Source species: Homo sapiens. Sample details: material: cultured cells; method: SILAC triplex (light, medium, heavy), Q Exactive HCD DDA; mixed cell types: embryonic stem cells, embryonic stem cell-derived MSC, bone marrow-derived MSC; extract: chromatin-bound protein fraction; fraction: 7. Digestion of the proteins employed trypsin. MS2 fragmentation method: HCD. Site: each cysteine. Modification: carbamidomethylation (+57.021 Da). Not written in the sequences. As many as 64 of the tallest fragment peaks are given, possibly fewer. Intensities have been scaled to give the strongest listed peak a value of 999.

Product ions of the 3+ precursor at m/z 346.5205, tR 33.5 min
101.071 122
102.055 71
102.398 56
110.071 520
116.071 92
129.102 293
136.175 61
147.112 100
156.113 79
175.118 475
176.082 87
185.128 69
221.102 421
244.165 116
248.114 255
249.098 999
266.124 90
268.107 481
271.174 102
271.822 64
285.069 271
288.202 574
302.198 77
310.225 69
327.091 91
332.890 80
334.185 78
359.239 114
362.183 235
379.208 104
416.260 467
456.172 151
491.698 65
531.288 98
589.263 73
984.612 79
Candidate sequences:
  QHIQDGALR	99%
Mods: none
Chemical formula: C43H72N16O14
Monoisotopic mass: 1036.5414 Da
Bonds covered: 7 of 8
Taxon: Homo sapiens
Observed mass: 1036.540 Da
Residues whose order the peaks leave open: Q1-H2
Assigned peaks: a1 (101.071), immonium H (110.071), y1 (175.118), AL internal (185.128), b2-18 (248.114), b2-17 (249.098), b2 (266.124), y2-17 (271.174), y2 (288.202), y3 (359.239), b3-17 (362.183), b3 (379.208), y4 (416.260), y5 (531.288)